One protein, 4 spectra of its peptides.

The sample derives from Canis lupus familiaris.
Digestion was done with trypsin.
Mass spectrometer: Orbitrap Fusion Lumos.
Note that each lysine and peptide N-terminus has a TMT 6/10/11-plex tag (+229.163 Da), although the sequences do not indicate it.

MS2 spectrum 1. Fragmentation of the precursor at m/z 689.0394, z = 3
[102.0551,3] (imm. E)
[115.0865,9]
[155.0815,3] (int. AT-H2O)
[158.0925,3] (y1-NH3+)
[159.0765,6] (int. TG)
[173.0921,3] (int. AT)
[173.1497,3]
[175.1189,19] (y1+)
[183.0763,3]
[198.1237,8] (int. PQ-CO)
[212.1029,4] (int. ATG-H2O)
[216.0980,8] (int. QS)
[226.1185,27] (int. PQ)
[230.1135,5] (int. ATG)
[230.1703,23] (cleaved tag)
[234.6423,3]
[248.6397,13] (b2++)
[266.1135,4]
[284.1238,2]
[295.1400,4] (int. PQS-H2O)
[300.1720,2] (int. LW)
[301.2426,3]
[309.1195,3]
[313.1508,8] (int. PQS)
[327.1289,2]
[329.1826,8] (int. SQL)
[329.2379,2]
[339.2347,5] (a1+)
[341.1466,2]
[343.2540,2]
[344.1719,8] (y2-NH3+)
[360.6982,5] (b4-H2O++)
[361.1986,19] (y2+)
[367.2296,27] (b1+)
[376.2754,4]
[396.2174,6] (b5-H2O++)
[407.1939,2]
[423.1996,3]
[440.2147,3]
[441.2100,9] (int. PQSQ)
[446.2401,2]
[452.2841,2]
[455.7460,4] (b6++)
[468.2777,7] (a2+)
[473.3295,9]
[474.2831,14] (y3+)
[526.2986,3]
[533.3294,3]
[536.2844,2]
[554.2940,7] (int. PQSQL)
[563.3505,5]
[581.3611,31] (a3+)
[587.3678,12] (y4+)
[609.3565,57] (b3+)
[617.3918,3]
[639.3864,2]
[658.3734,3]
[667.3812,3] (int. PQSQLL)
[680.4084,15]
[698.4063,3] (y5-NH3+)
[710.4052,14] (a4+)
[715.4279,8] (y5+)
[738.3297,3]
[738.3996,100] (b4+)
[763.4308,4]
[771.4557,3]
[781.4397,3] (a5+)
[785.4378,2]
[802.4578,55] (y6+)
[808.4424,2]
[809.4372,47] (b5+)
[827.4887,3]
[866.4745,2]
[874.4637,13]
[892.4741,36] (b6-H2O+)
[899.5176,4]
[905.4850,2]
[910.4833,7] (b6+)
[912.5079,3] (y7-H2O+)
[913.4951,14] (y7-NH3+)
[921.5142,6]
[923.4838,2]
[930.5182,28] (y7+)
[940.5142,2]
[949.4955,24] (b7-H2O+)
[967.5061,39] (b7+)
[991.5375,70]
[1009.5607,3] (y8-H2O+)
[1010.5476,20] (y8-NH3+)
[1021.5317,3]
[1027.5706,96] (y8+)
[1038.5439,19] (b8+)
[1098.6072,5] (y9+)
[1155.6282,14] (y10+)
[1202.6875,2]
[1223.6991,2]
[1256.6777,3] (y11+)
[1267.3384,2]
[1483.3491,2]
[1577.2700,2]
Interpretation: HEIEATGAPQSQLLWR
How sure: 0.99
Not ruled out: none found

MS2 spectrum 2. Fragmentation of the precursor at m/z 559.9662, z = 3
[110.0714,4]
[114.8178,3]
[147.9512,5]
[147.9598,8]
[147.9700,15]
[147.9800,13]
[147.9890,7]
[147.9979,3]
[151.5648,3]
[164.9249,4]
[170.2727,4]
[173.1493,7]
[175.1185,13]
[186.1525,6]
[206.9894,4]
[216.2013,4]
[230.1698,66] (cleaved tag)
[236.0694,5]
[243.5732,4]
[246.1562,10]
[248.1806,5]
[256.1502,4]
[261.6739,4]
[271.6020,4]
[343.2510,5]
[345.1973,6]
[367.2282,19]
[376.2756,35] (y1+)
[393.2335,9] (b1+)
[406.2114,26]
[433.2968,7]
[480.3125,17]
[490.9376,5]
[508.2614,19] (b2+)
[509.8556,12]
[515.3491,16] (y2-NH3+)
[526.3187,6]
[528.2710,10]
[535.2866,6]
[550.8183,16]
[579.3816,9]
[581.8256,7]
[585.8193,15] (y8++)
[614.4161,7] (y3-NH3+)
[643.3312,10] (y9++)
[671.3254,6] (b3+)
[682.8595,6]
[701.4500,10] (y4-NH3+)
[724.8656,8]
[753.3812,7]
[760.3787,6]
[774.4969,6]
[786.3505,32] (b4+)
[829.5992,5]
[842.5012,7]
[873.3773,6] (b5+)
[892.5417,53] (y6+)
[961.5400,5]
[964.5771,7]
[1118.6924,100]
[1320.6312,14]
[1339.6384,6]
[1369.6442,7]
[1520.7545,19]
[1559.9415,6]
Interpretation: YDYDSSSVRK
How sure: 0.99
Not ruled out: none found

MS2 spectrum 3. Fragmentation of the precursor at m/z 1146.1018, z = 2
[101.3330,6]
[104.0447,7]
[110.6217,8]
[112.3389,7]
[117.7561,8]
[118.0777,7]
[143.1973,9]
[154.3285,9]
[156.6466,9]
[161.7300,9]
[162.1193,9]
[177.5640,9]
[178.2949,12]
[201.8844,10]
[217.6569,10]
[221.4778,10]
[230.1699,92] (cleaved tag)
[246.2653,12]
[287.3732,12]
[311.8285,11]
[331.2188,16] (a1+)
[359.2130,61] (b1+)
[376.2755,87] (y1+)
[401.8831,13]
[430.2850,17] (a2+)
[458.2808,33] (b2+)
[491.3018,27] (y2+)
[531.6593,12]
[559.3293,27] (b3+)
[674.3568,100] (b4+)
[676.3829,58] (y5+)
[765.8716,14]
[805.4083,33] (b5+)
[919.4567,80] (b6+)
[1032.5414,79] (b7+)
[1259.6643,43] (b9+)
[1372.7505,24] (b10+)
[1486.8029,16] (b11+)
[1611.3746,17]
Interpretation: EVTDMNLNIINEGGADK
How sure: 0.99
Not ruled out: none found

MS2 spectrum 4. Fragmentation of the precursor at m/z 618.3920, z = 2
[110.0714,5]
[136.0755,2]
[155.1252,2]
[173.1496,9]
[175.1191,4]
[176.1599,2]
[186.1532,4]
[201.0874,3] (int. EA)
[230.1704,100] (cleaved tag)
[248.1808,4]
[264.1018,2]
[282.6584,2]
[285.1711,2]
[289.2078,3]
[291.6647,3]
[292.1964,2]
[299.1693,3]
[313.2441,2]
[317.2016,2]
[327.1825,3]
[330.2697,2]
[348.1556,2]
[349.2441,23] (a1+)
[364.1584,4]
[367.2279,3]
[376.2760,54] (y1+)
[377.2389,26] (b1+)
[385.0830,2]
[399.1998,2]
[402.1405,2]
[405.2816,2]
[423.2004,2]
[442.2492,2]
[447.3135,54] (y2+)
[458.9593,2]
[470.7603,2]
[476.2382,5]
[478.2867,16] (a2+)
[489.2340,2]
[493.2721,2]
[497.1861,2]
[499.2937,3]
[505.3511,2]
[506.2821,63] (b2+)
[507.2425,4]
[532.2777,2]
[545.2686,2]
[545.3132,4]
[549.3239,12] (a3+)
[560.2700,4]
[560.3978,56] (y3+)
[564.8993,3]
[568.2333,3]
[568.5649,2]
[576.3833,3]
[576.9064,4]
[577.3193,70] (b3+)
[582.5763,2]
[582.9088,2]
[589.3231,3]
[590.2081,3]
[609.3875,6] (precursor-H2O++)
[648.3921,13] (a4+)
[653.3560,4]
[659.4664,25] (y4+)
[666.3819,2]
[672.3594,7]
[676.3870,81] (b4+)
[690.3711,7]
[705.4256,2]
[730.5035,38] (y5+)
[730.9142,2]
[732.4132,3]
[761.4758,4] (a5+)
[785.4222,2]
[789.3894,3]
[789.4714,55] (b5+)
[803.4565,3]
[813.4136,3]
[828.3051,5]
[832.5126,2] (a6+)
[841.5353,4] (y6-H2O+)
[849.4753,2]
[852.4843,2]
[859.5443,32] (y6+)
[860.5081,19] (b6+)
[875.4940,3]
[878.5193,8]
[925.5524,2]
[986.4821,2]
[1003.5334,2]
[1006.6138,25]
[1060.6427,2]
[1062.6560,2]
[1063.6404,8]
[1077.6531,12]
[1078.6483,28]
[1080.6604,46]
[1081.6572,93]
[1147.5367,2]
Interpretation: FEAVLAK
How sure: 0.99
Not ruled out: none found

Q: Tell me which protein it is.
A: Niban apoptosis regulator 2 (NIBAN2, A0A8I3NCX0).

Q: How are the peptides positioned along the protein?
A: HEIEATGAPQSQLLWR (46-61), FEAVLAK (288-294), EVTDMNLNIINEGGADK (369-385), YDYDSSSVRK (481-490).

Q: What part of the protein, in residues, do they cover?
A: covered=50; length=746 residues; coverage=7%